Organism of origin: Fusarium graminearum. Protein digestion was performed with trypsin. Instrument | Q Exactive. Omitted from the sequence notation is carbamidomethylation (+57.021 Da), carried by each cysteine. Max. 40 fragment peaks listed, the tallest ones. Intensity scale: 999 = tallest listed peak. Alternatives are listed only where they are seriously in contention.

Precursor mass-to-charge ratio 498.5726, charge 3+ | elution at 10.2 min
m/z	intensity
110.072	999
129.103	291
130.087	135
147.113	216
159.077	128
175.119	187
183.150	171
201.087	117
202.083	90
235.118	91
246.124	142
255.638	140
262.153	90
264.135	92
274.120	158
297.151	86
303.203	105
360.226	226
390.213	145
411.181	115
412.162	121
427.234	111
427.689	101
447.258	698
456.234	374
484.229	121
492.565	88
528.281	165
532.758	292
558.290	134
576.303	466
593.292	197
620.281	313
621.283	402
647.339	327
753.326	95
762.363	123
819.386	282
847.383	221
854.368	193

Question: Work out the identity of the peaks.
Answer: y5+ = 447.258, y6+ = 576.303, y7+ = 647.339, y1-H2O+ = 129.103, y9+ = 819.386, y4+ = 360.226, b8+ = 847.383, y1+ = 147.113, b5-H2O+ = 528.281, y1-NH3+ = 130.087, y6-H2O+ = 558.290, y8+ = 762.363, b4-H2O+ = 427.234, y3+ = 303.203, internal SGG = 202.083

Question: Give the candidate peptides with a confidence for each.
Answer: KTNTTEGDAESGGVK
Conf.: very high
Other candidates: -